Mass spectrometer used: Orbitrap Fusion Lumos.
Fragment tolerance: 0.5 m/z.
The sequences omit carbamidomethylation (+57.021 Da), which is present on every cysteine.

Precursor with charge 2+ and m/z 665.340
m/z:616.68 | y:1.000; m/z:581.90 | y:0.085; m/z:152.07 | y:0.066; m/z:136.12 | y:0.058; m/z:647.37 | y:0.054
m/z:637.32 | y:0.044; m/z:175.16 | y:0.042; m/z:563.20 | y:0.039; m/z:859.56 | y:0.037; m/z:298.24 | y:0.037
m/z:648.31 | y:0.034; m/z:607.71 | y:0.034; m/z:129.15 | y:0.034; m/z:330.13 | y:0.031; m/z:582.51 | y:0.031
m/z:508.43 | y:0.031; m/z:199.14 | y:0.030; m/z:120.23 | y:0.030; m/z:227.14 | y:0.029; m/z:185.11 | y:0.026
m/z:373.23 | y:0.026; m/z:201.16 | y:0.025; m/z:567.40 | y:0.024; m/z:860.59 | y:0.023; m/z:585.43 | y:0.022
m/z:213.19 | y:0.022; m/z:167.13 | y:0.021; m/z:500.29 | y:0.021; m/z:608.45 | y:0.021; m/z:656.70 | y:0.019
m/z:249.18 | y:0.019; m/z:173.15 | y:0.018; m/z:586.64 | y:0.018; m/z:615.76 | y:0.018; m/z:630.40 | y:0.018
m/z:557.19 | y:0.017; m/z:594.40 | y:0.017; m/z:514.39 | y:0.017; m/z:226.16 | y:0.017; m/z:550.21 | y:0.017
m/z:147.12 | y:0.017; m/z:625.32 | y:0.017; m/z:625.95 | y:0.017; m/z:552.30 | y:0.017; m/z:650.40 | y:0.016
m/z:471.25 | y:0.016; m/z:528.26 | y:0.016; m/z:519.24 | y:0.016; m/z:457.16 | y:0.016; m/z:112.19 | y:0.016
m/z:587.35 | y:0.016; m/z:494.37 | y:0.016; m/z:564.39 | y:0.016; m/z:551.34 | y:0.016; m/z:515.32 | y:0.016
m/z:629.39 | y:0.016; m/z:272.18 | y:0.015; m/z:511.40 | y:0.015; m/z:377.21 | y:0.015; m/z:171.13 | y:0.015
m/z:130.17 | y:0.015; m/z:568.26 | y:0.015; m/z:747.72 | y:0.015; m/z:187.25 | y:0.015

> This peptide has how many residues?
Peptide length = 10 residues.

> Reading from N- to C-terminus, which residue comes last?
R, that is, arginine.

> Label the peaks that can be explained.
120.23,imm. F
175.16,y1
373.23,b3-H3PO4
500.29,y4
508.43,y8++
581.90,y9++
585.43,b5-H3PO4
616.68,prec-H3PO4++
647.37,y5
859.56,y7
860.59,y7 13C

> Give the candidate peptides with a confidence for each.
S[+79.9663]FRPDFVLIR
Certainty: firm, 99%
Lower-ranked matches: none close

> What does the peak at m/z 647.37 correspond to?
m/z 647.37 is due to y5, that is, the last 5 residues (FVLIR), charge 1+.